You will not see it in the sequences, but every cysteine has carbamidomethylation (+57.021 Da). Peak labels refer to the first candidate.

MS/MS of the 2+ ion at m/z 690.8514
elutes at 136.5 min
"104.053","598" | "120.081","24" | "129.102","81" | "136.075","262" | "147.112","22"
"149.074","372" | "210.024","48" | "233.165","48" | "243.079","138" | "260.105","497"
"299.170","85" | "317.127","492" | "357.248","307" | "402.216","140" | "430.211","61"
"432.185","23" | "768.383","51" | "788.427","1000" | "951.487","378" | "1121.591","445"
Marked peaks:
imm(M)	104.053
y1-H2O	129.102
imm(Y)	136.075
y1	147.112
b2-NH3	243.079
b2	260.105
internal-QGL	299.170
b3	317.127
y3	357.248
a4	402.216
b4	430.211
internal-YPGN	432.185
y7	788.427
y8	951.487
y10	1121.591
Assignment: MQGLYPGNYPLK
Confidence: 99%
PTMs: none
Intensity explained: 89%
Bonds covered: 6 of 11
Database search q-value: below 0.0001
From protein: Putative beta-barrel assembly-enhancing protease (PP_1232, Q88NH7)
Taxon: Pseudomonas putida
Precursor neutral mass: 1379.688 Da
Residues the ladder does not order: M1-Q2, P6-Y9, P10-L11

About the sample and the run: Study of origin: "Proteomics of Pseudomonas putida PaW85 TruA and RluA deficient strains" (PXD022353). Material from Pseudomonas putida KT2440 was analysed. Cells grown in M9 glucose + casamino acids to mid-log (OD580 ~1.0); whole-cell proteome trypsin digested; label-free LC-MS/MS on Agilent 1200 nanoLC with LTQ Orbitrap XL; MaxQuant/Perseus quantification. Experimental condition: strain: PaW85 (KT2440 isogenic); material: whole cells; genotype: wild type; medium: M9 glucose + casamino acids; time: mid-log phase. The protein sample was treated with trypsin for digestion. MS/MS acquired on LTQ Orbitrap XL.